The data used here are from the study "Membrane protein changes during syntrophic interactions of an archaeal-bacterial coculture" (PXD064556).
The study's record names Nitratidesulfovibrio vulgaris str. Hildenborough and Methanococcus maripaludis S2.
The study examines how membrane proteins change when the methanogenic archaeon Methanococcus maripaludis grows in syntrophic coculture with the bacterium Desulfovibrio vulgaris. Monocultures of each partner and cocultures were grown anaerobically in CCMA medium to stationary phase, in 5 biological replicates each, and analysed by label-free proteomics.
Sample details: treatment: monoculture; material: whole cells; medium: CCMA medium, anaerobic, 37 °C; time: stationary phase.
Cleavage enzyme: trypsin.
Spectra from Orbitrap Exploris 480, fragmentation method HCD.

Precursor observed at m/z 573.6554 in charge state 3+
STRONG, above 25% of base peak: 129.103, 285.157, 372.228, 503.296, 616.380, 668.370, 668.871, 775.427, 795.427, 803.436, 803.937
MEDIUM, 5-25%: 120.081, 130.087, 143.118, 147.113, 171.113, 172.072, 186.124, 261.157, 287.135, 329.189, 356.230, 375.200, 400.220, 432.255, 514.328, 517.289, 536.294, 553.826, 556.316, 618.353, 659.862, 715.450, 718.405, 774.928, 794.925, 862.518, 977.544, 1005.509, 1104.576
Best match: IGNVTEKDFVIKNNK, probability 99%
Modified residues: none | Calculated mass: 1717.9363 Da | Error: +4.7 ppm | Explained intensity: 50% | Bond coverage: 12 of 14 | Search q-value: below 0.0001 | From protein: Phosphoribosylformylglycinamidine synthase subunit PurL (purL, Q6M0T9) | Organism: Methanococcus maripaludis | Precursor neutral mass: 1717.944 Da
Peak identities: y1-H2O 129.103, y14²⁺ 803.436, y5 616.380, y14-NH3²⁺ iso1 795.427, y11²⁺ 668.370, y4 503.296, b3 285.157, y3 375.200, b2 171.113, imm. F 120.081, y14-NH3²⁺ 794.925, internal IKN 356.230, y1 147.113, y8 977.544, a2 143.118, y2 261.157, y11-NH3²⁺ 659.862, y6 715.450, y13²⁺ 774.928, y1-NH3 130.087, y7 862.518